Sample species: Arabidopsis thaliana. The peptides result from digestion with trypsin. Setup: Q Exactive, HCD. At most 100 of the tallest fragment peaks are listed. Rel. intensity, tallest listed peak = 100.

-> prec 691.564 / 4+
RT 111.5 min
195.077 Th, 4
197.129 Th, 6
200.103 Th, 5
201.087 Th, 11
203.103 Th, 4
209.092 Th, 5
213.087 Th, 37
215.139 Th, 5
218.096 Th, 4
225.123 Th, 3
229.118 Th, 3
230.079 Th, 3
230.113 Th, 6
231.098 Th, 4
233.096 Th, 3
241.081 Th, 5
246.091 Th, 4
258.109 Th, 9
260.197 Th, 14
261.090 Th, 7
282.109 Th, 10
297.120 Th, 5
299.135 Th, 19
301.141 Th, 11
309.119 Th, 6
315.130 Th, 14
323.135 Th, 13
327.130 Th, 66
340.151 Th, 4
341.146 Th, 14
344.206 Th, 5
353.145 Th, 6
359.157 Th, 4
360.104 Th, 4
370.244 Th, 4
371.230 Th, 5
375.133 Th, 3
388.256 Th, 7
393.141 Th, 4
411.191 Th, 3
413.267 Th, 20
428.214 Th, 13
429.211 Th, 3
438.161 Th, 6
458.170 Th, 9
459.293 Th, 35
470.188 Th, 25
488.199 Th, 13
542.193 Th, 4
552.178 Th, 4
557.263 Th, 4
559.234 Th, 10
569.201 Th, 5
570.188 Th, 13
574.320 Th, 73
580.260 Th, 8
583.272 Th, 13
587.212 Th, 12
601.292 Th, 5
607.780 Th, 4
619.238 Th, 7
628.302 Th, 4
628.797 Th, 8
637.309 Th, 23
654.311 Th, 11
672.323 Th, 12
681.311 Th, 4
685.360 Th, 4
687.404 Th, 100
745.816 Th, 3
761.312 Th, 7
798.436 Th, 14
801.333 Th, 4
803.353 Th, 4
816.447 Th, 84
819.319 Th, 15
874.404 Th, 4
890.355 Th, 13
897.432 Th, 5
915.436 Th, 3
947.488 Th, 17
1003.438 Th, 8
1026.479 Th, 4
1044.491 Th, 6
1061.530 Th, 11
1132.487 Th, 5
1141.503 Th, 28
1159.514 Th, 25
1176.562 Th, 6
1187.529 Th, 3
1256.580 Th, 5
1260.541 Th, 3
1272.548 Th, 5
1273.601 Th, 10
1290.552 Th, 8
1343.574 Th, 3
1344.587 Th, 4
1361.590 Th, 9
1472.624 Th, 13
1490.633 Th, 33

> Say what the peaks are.
int AQ 200.103
int AE 201.087
a2 203.103
b2-H2O 213.087
int NM-CO 218.096
int ID 229.118
int DN 230.079
int TQ 230.113
b2 231.098
int ME-CO 233.096
int NM 246.091
int QE 258.109
y2 260.197
int ME 261.090
int DAQ 315.130
int PDN 327.130
b3-H2O 341.146
y6^2 344.206
b3 359.157
int DED 360.104
y3-H2O 370.244
y3-NH3 371.230
int NME 375.133
y3 388.256
int IDAQ 428.214
int PDNM 458.170
y4 459.293
b4-H2O 470.188
b4 488.199
y5 574.320
b10^2 580.260
b5-H2O 583.272
int PDNME 587.212
y11-H2O^2 628.302
y11-NH3^2 628.797
y11^2 637.309
b6-H2O 654.311
b6 672.323
y6 687.404
b13^2 745.816
y7-H2O 798.436
y7 816.447
b8-H2O 897.432
b8 915.436
y8 947.488
b9-H2O 1026.479
b9 1044.491
y9 1061.530
b10-H2O 1141.503
b10 1159.514
y10 1176.562
y11-NH3 1256.580
b11-H2O 1272.548
y11 1273.601
b11 1290.552
b12-H2O 1343.574
b12-H2O+i 1344.587
b12 1361.590
b13-H2O 1472.624
b13 1490.633

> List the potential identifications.
ETQELAKDEDMAEPDNMEIDAQIK, very high

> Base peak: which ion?
Peak at m/z 687.404, assigned y6: the last 6 residues (IDAQIK), charge 1+.

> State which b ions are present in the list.
b2, b3, b4, b6, b8, b9, b10, b11, b12 and b13.

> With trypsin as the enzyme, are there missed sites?
Yes, 1; the enzyme did not cut after K7.